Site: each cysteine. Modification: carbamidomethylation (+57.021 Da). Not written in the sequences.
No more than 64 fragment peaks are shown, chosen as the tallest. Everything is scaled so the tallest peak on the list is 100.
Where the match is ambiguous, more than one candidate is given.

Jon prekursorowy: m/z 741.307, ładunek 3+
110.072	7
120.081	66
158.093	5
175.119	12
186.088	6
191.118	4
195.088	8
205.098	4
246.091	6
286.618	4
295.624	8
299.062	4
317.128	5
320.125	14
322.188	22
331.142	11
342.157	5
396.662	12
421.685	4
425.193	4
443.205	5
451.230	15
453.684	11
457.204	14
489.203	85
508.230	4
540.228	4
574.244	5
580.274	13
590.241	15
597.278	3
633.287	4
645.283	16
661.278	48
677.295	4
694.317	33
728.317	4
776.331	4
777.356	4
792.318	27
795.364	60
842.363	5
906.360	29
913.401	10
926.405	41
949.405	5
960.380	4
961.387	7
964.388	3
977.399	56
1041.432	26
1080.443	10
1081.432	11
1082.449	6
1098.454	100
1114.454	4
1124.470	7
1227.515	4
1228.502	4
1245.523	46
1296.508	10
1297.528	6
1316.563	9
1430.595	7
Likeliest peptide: HGFTM(ox)AMNAFGDMTNEEFR [fairly confident, 95%]
Bond coverage: 17 of 18
Taxon: Homo sapiens
Neutral mass: 2220.899 Da
Order taken from the database: H1-G2
Peaks accounted for: 1098.454 -> y9; 489.203 -> b9^2; 120.081 -> imm F; 795.364 -> y6; 977.399 -> b9; 661.278 -> b6; 1245.523 -> y10; 926.405 -> y7; 694.317 -> y5; 906.360 -> b8; 792.318 -> b7; 1041.432 -> y8; 322.188 -> y2; 451.230 -> y3; 590.241 -> b5; 320.125 -> int. FGD; 580.274 -> y4; 396.662 -> b7^2; 175.119 -> y1; 331.142 -> b6^2; 453.684 -> b8^2; 1081.432 -> y9-NH3; 1080.443 -> y9-H2O; 913.401 -> b9-CH4SO; 1296.508 -> b12; 1316.563 -> y11; 195.088 -> b2; 295.624 -> b5^2; 110.072 -> imm H; 1430.595 -> y12; 1124.470 -> b10; 246.091 -> int. MN; 186.088 -> int. NA; 158.093 -> y1-NH3; 342.157 -> b3; 443.205 -> b4; 317.128 -> int. AMN; 949.405 -> a9; 842.363 -> b8-CH4SO; 205.098 -> int. GF; 286.618 -> b5-H2O^2; 1228.502 -> y10-NH3; 633.287 -> a6; 425.193 -> b4-H2O; 960.380 -> b9-NH3; 1227.515 -> y10-H2O; 777.356 -> y6-H2O; 677.295 -> y5-NH3; 728.317 -> b7-CH4SO; 597.278 -> b6-CH4SO

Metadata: This sample is of Homo sapiens origin. Proteolysis: trypsin. Tandem mass spectra were obtained by HCD.